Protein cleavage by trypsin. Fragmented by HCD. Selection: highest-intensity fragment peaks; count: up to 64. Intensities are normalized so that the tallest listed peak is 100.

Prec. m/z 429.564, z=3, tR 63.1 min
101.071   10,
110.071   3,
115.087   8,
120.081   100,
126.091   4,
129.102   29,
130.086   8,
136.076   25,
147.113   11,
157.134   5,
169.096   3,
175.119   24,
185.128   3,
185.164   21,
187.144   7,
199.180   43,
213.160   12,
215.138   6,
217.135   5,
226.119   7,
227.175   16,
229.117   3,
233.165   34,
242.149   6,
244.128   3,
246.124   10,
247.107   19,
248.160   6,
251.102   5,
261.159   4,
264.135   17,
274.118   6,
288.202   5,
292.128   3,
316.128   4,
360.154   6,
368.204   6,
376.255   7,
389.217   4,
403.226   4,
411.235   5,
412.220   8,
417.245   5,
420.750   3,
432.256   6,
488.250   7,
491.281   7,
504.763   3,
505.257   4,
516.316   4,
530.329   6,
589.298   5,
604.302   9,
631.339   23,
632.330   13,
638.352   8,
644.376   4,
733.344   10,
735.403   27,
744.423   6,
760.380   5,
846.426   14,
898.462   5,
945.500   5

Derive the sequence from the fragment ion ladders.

The precursor's neutral mass is 1285.670 Da, given m/z 429.564 and charge 3+.

y series, C-terminal residue first, counted from water plus a proton (19.018):
y1 147.113: +128.095 = K
y2 248.160: +101.047 = T
y3 376.255: +128.095 = K
y4 491.281: +115.026 = D
y5 638.352: +147.071 = F
y6 735.403: +97.051 = P
y7 898.462: +163.059 = Y
Subtracting the last y ion from MH+: 388.22 = residues not identified by this step

b series (read from the N-terminus; start 1.007, a proton):
b2 261.159: +260.152 = a gap, perhaps F + L/I
b3 389.217: +128.058 = Q

Partial sequence: (260.152 Da)QYPFDKTK.

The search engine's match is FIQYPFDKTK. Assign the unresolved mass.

- FI: calculated 260.152, observed 260.152
The peptide's calculated mass is 1285.671 Da.

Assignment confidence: 99%
Ions assigned:
- imm F, 120.081
- a2+, 233.165
- y1-H2O+, 129.102
- y6+, 735.403
- imm Y, 136.076
- y1+, 147.113
- imm Q, 101.071
- y5+, 638.352
- y1-NH3+, 130.086
- y3+, 376.255
- y4+, 491.281
- internal PFDK, 488.250
- internal PFD, 360.154
- y6++, 368.204
- y2+, 248.160
- y7+, 898.462
- internal PFDKT, 589.298
- b3+, 389.217
- b2+, 261.159
- y8-NH3++, 505.257
- y8-H2O++, 504.763